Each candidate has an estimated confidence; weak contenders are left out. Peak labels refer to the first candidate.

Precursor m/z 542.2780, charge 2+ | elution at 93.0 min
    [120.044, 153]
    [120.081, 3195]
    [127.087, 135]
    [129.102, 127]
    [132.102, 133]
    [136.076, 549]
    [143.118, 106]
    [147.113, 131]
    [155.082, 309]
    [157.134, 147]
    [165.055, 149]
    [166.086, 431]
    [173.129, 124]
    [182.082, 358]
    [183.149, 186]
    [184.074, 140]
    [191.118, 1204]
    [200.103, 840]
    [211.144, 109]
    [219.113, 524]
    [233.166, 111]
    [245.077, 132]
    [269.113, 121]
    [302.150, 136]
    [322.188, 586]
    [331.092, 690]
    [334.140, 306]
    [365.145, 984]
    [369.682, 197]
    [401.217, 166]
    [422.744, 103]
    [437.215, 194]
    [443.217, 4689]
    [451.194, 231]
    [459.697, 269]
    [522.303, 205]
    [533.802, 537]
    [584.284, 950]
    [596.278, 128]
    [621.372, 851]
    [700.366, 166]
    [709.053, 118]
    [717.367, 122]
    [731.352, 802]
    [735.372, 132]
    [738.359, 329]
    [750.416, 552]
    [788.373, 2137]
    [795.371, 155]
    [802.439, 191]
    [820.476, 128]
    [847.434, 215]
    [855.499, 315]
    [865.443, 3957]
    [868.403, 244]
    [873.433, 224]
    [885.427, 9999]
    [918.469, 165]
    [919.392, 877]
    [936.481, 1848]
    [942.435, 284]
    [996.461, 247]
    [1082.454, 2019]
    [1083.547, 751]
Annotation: 166.09: y1; 522.30: y4; 621.37: y5; 750.42: y6; 865.44: y7; 936.48: y8; 219.11: b2; 334.14: b3; 918.47: b8; 847.43: y7-H2O; 191.12: a2; 1083.55: p; 120.08: F immonium
Leading candidate: FADEVRLSF, confident
PTMs: none
Elemental formula: C50H74N12O15
Theoretical neutral mass: 1082.5397 Da
Mass error: +1.6 ppm
Intensity explained: 30%
Protein match: Fermitin family homolog 2 (FERMT2, Q96AC1)
Position in protein: 628-636
Species: Homo sapiens
Measured neutral mass: 1082.541 Da
Residues the ladder does not order: R6-S8

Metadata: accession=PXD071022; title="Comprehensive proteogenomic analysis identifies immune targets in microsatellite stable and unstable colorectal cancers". Source organism: Homo sapiens. Conditions of this sample: material: primary tumor tissue (colon); clinical group: gastrointestinal stromal tumor; extract: HLA class I peptides (W6/32 immunoprecipitation). No enzymatic digestion preceded the measurement of these peptides. The peptides were measured on Orbitrap Ascend.